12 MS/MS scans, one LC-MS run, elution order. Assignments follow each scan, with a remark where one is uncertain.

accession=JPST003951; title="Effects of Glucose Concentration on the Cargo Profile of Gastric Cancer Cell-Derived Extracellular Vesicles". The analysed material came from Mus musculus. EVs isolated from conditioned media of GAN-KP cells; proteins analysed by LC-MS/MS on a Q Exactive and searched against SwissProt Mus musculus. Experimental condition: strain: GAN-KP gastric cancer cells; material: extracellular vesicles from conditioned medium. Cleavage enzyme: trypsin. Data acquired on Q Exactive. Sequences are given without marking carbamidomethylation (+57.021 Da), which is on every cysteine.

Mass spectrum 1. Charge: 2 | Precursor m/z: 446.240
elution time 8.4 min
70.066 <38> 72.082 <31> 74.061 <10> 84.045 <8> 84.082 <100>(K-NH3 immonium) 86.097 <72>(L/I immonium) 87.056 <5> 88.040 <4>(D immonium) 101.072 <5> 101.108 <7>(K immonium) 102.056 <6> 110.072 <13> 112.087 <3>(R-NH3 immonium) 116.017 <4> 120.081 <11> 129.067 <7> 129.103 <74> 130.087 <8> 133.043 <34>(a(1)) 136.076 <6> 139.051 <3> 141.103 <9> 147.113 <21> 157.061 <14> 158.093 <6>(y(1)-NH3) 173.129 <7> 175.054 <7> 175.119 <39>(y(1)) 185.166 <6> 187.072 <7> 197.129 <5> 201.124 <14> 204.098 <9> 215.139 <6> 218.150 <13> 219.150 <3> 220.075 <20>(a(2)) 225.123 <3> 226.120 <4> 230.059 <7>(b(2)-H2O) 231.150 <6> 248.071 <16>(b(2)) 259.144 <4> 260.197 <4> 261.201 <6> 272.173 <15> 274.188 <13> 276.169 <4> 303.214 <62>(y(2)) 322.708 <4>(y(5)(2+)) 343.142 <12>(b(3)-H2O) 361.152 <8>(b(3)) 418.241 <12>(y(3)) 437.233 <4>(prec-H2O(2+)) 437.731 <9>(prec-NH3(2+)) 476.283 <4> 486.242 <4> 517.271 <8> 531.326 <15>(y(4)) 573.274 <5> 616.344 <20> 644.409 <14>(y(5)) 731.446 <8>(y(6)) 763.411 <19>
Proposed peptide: CSLIDKR
Assignment confidence: secure, 99%

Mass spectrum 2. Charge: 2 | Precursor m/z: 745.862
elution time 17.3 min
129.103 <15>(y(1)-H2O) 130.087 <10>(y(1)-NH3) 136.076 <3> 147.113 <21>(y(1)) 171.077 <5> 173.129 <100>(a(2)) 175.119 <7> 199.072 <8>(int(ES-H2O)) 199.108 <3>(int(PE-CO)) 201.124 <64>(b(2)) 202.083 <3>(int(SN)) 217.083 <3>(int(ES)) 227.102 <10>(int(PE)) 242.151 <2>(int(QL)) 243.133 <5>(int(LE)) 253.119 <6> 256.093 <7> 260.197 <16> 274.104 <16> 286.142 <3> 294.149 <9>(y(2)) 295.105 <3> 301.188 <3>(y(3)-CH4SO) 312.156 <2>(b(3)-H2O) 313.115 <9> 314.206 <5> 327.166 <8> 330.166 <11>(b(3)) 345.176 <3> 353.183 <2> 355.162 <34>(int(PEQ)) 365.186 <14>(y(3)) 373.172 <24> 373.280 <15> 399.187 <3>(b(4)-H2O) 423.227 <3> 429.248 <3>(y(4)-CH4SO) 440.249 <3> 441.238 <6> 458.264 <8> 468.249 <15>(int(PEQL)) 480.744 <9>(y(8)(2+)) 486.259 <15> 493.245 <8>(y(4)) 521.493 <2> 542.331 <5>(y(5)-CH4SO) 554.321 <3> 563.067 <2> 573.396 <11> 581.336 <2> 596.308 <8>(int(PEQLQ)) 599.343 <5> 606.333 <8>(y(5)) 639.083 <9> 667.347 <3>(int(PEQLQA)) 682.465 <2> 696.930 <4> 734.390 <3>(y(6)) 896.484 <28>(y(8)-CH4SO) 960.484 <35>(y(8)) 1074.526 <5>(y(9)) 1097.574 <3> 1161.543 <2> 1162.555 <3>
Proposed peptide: SLESNPEQLQAM(ox)K
Assignment confidence: secure, 99%

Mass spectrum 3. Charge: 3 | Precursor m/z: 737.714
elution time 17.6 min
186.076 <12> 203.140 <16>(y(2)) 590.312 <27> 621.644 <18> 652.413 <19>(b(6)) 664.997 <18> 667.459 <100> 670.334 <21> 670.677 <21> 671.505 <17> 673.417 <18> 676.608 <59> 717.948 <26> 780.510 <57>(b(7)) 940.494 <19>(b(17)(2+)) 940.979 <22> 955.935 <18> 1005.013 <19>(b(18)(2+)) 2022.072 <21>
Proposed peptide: TALRPLKPSENKEDDGQEIA
Assignment confidence: uncertain, 60%

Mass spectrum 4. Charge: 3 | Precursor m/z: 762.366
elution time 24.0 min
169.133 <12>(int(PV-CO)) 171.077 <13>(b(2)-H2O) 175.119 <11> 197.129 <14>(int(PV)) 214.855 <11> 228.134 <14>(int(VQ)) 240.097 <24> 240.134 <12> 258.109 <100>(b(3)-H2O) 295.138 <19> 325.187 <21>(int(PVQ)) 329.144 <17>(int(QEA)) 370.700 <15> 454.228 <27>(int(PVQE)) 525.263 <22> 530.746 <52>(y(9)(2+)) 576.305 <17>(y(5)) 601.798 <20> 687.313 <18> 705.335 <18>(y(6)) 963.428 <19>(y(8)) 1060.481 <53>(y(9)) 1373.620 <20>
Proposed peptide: TSSIPVQEAPGASPEEEEATQK
Assignment confidence: uncertain, 60%

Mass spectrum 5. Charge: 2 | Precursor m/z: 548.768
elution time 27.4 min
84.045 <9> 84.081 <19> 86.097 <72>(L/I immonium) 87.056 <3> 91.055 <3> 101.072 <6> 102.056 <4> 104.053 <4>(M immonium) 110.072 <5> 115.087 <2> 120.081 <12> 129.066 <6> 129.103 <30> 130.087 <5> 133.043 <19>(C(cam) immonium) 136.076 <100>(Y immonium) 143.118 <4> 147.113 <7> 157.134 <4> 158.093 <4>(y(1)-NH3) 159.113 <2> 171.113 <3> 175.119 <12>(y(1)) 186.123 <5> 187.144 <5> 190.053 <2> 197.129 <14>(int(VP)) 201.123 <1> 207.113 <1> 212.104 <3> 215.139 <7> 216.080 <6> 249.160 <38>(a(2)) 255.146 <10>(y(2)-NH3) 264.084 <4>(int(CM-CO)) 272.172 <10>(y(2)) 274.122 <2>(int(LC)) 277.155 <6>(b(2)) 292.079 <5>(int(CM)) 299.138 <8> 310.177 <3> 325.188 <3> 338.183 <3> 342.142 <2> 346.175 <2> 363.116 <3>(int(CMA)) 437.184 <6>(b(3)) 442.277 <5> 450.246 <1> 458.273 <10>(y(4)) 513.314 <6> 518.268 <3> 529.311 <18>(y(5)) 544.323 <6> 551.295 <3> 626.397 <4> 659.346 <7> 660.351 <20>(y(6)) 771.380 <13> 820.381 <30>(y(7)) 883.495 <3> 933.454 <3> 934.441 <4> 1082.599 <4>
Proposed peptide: YLCMASVPR
Assignment confidence: secure, 99%

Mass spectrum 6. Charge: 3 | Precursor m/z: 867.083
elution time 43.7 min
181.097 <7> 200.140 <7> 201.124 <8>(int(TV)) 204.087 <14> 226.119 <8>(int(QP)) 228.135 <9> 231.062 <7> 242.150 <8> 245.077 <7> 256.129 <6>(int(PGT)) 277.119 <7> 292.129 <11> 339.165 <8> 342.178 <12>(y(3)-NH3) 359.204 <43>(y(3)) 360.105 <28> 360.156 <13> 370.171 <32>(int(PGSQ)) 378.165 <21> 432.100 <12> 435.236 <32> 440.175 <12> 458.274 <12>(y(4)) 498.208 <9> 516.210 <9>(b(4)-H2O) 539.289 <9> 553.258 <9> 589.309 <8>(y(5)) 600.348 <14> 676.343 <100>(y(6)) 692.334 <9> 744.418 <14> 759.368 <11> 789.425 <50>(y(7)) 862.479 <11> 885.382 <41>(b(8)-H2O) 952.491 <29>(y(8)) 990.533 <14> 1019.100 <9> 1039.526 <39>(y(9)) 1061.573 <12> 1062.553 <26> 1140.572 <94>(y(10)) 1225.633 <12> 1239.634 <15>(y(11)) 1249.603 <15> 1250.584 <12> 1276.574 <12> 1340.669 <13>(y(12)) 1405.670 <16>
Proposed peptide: EM(ox)KEPGSQPGTTTVTSYLSMVPSR
Assignment confidence: probable, 90%

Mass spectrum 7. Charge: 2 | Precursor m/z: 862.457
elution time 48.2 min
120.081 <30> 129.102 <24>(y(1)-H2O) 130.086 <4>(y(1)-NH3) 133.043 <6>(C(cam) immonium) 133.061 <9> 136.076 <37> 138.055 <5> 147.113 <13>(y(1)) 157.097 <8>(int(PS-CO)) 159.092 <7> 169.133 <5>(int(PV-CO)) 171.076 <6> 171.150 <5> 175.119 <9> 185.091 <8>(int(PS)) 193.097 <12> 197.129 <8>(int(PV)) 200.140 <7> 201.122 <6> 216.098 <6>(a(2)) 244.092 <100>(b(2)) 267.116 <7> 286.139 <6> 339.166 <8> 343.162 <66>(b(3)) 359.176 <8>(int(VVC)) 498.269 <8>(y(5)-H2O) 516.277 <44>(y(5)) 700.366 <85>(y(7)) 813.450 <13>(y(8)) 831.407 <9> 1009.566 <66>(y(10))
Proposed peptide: DQVVCLPVLPSPANSK
Assignment confidence: probable, 90%

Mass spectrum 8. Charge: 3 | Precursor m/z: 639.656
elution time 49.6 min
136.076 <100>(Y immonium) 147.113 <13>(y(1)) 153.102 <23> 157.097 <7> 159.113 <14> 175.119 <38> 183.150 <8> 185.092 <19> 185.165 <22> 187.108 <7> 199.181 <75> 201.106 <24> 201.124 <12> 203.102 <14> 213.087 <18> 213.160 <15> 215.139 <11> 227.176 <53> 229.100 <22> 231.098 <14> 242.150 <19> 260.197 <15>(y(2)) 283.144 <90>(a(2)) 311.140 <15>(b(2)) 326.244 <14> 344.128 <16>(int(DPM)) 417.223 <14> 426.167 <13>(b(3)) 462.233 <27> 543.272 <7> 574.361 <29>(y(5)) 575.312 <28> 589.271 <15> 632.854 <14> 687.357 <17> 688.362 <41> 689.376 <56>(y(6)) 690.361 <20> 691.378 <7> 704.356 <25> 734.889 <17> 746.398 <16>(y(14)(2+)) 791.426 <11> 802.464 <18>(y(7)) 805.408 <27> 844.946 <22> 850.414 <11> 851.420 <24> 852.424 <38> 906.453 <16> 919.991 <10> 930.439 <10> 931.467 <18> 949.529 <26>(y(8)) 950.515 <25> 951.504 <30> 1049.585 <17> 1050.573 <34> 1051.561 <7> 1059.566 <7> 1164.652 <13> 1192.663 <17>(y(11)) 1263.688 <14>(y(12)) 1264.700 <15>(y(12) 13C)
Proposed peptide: FYDPMAGSVFLDGKEIK
Assignment confidence: secure, 99%

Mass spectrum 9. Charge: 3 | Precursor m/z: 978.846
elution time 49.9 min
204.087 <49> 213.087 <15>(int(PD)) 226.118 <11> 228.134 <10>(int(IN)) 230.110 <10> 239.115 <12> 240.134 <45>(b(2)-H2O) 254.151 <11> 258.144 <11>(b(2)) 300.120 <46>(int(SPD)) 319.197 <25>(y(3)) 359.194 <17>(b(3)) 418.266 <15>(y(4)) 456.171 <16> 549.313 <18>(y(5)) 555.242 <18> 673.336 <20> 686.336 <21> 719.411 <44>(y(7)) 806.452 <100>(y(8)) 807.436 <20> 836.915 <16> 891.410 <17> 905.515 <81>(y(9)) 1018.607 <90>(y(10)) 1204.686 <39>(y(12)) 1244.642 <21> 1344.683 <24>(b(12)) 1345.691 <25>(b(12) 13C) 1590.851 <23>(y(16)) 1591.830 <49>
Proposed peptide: EKTGPM(ox)KEINLSPDSSSVIVSGLMVATK
Assignment confidence: probable, 90%

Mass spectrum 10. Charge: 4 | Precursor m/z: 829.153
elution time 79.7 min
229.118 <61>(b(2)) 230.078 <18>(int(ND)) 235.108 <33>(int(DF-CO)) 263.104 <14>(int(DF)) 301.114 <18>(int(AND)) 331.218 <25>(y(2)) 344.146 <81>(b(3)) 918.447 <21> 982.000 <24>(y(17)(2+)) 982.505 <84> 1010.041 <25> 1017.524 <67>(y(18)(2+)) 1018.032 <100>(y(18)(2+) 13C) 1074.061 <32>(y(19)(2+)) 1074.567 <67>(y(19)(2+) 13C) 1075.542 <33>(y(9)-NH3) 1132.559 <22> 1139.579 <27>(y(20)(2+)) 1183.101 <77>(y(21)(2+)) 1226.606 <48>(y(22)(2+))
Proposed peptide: DLDFANDASSMLASAVEKLNEGFISQNDRR
Assignment confidence: probable, 90%

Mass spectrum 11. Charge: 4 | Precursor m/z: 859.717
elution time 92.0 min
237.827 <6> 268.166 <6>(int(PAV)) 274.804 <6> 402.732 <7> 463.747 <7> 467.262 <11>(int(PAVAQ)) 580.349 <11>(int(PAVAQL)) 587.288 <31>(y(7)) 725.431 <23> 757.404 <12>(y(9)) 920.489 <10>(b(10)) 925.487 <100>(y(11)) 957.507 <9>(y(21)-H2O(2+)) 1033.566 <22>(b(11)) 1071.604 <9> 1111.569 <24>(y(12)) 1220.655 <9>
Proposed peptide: LPALEQGPGGLWVWGAPAVAQLLWPAGLGGPGGSR
Assignment confidence: uncertain, 60%

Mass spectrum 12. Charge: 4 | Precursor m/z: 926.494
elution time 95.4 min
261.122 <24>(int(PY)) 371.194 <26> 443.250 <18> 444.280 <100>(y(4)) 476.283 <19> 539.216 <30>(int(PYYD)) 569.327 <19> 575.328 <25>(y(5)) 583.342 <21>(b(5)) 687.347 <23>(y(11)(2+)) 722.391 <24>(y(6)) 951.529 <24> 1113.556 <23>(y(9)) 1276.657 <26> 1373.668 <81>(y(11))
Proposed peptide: LVLEQVVTSIASVADTAEEKFVPYYDLFMPSLK
Assignment confidence: uncertain, 60%